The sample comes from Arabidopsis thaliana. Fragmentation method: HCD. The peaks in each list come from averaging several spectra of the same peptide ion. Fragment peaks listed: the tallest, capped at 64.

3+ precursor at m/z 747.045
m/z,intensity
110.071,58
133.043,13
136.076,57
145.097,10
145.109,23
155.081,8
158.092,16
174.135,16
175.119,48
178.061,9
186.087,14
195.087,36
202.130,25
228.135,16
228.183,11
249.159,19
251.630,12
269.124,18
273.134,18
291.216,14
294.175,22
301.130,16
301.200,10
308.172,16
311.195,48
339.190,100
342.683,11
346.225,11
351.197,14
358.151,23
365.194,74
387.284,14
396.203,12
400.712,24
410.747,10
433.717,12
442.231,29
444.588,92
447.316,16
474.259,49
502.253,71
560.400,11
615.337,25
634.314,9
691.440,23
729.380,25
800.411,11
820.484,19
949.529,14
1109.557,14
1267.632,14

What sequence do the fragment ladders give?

The neutral mass calculated from the precursor m/z 747.045 and charge 3+ is 2238.113 Da.

From a start of water plus a proton (19.018), the y ions read from the C-terminal end:
y1 175.119: +156.101 = R
y2 447.316: +272.197 = K(+144.10)
y3 560.400: +113.084 = L/I
y4 691.440: +131.040 = M
y5 820.484: +129.044 = E
y6 949.529: +129.045 = E
y(n) 1109.557: +160.028 = a mass that would fit C + G
y(n) 1267.632: +158.075 = a mass that would fit A + S, or G + T
Final y -> MH+: 971.49 = unidentified residues

b series from the N-terminal end, starting value H+ (1.007):
b1 202.130: +201.123 = G with the terminal +144.10
b2 339.190: +137.060 = H
b3 502.253: +163.063 = Y
b4 615.337: +113.084 = L/I
b5 729.380: +114.043 = N
b6 800.411: +71.031 = A

Between the cleavages of b 800.411 and y 1267.632, by the precursor mass: 172.08 = a mass that would fit A + T

Result: [iTRAQ4plex]-GHYLNA[172.08][158.075][160.028]EEMLK[iTRAQ4plex]R, incomplete where a mass is shown. L is written for L/I.

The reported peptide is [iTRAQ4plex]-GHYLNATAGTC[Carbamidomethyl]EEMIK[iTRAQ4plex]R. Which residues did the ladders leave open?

TA accounts for the 172.08 gap (calc. 172.085).
GT accounts for the 158.075 gap (calc. 158.069).
C[Carbamidomethyl] accounts for the 160.028 gap (calc. 160.031).
The whole peptide comes to 2238.113 Da, against 2238.113 measured.

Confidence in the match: very high
Fragment ions:
m/z 110.071: imm H
m/z 133.043: imm C(cam)
m/z 136.076: imm Y
m/z 145.109: tag ion
m/z 158.092: y1-NH3
m/z 174.135: a1
m/z 175.119: y1
m/z 186.087: int NA
m/z 202.130: b1
m/z 228.135: int LN
m/z 251.630: b3(2+)
m/z 273.134: int HY-CO
m/z 301.130: int HY
m/z 308.172: b4(2+)
m/z 311.195: a2
m/z 339.190: b2
m/z 346.225: y4(2+)
m/z 365.194: b5(2+)
m/z 400.712: b6(2+)
m/z 410.747: y5(2+)
m/z 442.231: b7-H2O(2+)
m/z 447.316: y2
m/z 474.259: a3
m/z 502.253: b3
m/z 560.400: y3
m/z 615.337: b4
m/z 634.314: y9(2+)
m/z 691.440: y4
m/z 729.380: b5
m/z 800.411: b6
m/z 820.484: y5
m/z 949.529: y6
m/z 1109.557: y7
m/z 1267.632: y9